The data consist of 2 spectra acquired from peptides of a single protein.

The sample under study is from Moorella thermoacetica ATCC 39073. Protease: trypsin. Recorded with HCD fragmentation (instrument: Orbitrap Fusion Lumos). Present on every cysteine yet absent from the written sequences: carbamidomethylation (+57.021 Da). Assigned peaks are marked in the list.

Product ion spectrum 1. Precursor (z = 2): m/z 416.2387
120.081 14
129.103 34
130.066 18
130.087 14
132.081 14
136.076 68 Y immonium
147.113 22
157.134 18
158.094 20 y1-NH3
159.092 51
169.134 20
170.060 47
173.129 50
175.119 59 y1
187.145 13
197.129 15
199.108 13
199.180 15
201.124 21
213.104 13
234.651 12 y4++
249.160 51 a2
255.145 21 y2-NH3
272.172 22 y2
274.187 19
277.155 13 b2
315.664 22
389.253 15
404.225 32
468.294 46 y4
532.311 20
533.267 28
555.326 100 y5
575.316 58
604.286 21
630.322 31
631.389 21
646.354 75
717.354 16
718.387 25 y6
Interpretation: LYSPVPR
Confidence: 99%

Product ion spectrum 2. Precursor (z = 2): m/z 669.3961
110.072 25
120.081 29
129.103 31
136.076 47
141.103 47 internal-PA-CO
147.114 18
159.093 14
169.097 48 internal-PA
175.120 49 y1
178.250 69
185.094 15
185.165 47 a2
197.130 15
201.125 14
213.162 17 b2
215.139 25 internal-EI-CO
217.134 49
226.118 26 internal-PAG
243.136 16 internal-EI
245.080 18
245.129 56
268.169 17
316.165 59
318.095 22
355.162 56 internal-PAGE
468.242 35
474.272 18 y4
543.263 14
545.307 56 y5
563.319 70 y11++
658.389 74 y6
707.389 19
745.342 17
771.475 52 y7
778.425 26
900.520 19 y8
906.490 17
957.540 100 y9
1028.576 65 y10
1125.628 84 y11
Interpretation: VIPAGEIIAAVER
Confidence: 99%

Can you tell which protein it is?
Metal dependent phosphohydrolase (Moth_2150, Q2RGK0).

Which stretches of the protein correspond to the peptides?
VIPAGEIIAAVER (249-261), LYSPVPR (469-475).

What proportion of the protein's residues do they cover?
They account for 20 of the protein's 718 residues (3%).